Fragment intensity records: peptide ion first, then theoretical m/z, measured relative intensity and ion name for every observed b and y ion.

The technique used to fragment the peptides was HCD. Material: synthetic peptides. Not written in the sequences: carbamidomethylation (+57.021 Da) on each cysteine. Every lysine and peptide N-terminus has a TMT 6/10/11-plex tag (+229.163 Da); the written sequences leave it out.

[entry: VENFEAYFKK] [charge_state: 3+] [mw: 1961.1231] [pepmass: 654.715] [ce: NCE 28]
	329.2386	32 b(1)
	367.2704	17 y(2) 2+
	376.2757	33 y(1)
	440.8047	20 y(3) 2+
	458.2812	27 b(2)
	522.3363	25 y(4) 2+
	557.8549	100 y(5) 2+
	572.3242	15 b(3)
	622.3762	18 y(6) 2+
	695.9104	14 y(7) 2+
	719.3926	9 b(4)
	733.5336	7 y(2)
	752.9318	28 y(8) 2+
	793.9346	20 b(9) 2+
	817.4531	46 y(9) 2+
	848.4351	25 b(5)
	880.6021	9 y(3)
	919.4723	13 b(6)
	1082.5356	6 b(7)

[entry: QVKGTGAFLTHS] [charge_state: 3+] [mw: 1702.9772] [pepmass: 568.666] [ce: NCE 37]
	120.0811	6 imm(F)
	243.1088	28 y(2)
	344.1565	7 y(3)
	358.2288	4 b(1)
	407.7812	4 b(3) 2+
	436.2919	1 b(4) 2+
	457.2972	2 b(2)
	486.8158	4 b(5) 2+
	515.3265	12 b(6) 2+
	550.8450	59 b(7) 2+
	624.3793	100 b(8) 2+
	680.9213	59 b(9) 2+
	731.4451	36 b(10) 2+

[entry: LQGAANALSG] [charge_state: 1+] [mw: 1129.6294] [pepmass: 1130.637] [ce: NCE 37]
	163.0713	1 y(2)
	343.2543	62 b(1)
	471.3128	58 b(2)
	528.3343	61 b(3)
	599.3714	78 b(4)
	670.4086	45 b(5)
	784.4515	100 b(6)
	855.4886	47 b(7)
	968.5726	13 b(8)
	1055.6046	3 b(9)

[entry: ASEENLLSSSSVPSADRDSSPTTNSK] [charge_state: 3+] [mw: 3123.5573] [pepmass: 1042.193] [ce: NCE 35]
	301.2073	45 b(1)
	376.2757	36 y(1)
	388.2393	18 b(2)
	463.3078	36 y(2)
	517.2819	45 b(3)
	577.3507	18 y(3)
	646.3245	55 b(4)
	661.3491	91 y(10) 2+
	678.3984	18 y(4)
	760.3675	100 b(5)
	846.4235	64 y(14) 2+
	873.4515	100 b(6)
	876.4988	55 y(6)
	895.9577	9 y(15) 2+
	963.5308	18 y(7)
	986.5356	73 b(7)
	1026.5057	18 y(18) 2+
	1038.0082	27 b(18) 2+
	1050.5629	36 y(8)
	1070.0217	36 y(19) 2+
	1073.5676	27 b(8)
	1125.0402	9 b(20) 2+
	1126.5638	36 y(20) 2+
	1160.5996	9 b(9)
	1165.5898	27 y(9)
	1240.1273	18 y(22) 2+
	1247.6317	9 b(10)
	1304.6486	18 y(23) 2+
	1321.6909	18 y(10)
	1334.6637	27 b(11)
	1433.7322	27 b(12)
	1691.8397	36 y(14)

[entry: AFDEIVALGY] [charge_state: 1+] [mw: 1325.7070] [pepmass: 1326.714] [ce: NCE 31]
	301.2073	11 b(1)
	448.2757	9 b(2)
	563.3027	55 b(3)
	692.3453	100 b(4)
	805.4293	92 b(5)
	904.4977	83 b(6)
	975.5349	80 b(7)
	1088.6189	21 b(8)
	1145.6404	7 b(9)

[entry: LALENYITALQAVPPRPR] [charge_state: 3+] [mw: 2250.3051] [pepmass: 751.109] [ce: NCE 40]
	175.1190	14 y(1)
	272.1717	12 y(2)
	311.6928	23 y(5) 2+
	343.2543	25 b(1)
	361.2270	3 y(6) 2+
	396.7456	1 y(7) 2+
	414.2914	21 b(2)
	428.2728	2 y(3)
	460.7749	3 y(8) 2+
	517.3169	3 y(9) 2+
	525.3256	7 y(4)
	527.3754	30 b(3)
	552.8354	2 y(10) 2+
	603.3593	3 y(11) 2+
	622.3784	50 y(5)
	656.4180	39 b(4)
	721.4468	11 y(6)
	741.4330	2 y(13) 2+
	770.4610	100 b(5)
	792.4839	15 y(7)
	798.4545	4 y(14) 2+
	862.9758	1 y(15) 2+
	919.5178	2 y(16) 2+
	920.5425	17 y(8)
	933.5243	65 b(6)
	955.0363	4 y(17) 2+
	1033.6265	8 y(9)
	1039.1040	2 b(17) 2+
	1046.6084	16 b(7)
	1104.6637	7 y(10)
	1147.6560	8 b(8)
	1205.7113	11 y(11)
	1218.6931	7 b(9)
	1318.7954	2 y(12)
	1331.7772	4 b(10)
	1459.8358	1 b(11)
	1481.8588	1 y(13)

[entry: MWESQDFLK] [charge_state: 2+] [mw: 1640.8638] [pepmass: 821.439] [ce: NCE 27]
	361.2107	56 b(1)
	376.2757	51 y(1)
	489.3598	16 y(2)
	547.2900	25 b(2)
	636.4282	100 y(3)
	641.3375	4 y(8) 2+
	676.3326	44 b(3)
	751.4551	17 y(4)
	763.3646	11 b(4)
	879.5137	7 y(5)
	891.4232	8 b(5)
	966.5458	38 y(6)
	1006.4501	77 b(6)
	1095.5884	17 y(7)
	1153.5186	10 b(7)
	1266.6027	19 b(8)
	1281.6677	30 y(8)

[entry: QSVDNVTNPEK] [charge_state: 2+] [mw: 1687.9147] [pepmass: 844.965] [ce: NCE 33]
	358.2288	41 b(1)
	376.2757	53 y(1)
	445.2608	21 b(2)
	544.3292	12 b(3)
	602.3711	100 y(3)
	659.3562	75 b(4)
	716.4140	29 y(4)
	773.3991	38 b(5)
	817.4617	27 y(5)
	872.4675	27 b(6)
	973.5152	10 b(7)
	1030.5730	38 y(7)
	1087.5581	45 b(8)
	1145.6000	11 y(8)
	1331.7004	21 y(10)

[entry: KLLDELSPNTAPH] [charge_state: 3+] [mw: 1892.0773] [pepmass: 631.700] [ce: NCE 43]
	156.0768	100 y(1)
	253.1295	53 y(2)
	294.2177	9 b(1) 2+
	324.1666	1 y(3)
	350.7597	10 b(2) 2+
	407.3018	9 b(3) 2+
	464.8152	88 b(4) 2+
	529.3365	81 b(5) 2+
	585.8785	32 b(6) 2+
	587.4281	14 b(1)
	629.3946	34 b(7) 2+
	677.9210	3 b(8) 2+
	700.5121	6 b(2)
	734.9424	4 b(9) 2+
	813.5963	3 b(3)
	928.6232	20 b(4)
	1057.6658	14 b(5)
	1170.7499	6 b(6)
	1257.7819	4 b(7)

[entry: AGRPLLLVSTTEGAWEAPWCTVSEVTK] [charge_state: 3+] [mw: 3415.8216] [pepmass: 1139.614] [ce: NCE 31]
	376.2757	25 y(1)
	475.8211	4 b(7) 2+
	477.3234	25 y(2)
	514.3299	3 b(3)
	525.3553	4 b(8) 2+
	576.3918	23 y(3)
	619.3951	4 b(10) 2+
	705.4344	14 y(4)
	718.3763	36 y(10) 2+
	734.4402	19 b(12) 2+
	753.8948	16 y(11) 2+
	762.9510	17 b(13) 2+
	792.4664	62 y(5)
	798.4695	52 b(14) 2+
	891.5092	42 b(15) 2+
	911.4558	4 y(13) 2+
	956.0305	93 b(16) 2+
	991.5491	100 b(17) 2+
	1040.0754	5 b(18) 2+
	1049.7032	4 b(8)
	1152.6132	28 y(8)
	1213.1304	4 b(20) 2+
	1263.6543	6 b(21) 2+
	1290.6462	5 y(21) 2+
	1313.1885	7 b(22) 2+
	1338.6925	12 y(9)
	1435.7452	76 y(10)
	1506.7823	16 y(11)
	1635.8250	7 y(12)
	1782.0111	4 b(15)
	1911.0537	6 b(16)
	1982.0908	6 b(17)

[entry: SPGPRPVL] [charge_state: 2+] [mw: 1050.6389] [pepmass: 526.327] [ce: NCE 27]
	132.1019	2 y(1)
	231.1703	2 y(2)
	317.2022	68 b(1)
	328.2231	24 y(3)
	362.7188	100 b(5) 2+
	368.2292	2 y(7) 2+
	411.2452	2 b(6) 2+
	460.7794	44 b(7) 2+
	471.2765	9 b(3)
	581.3770	2 y(5)
	638.3984	2 y(6)
	724.4304	5 b(5)
	735.4512	36 y(7)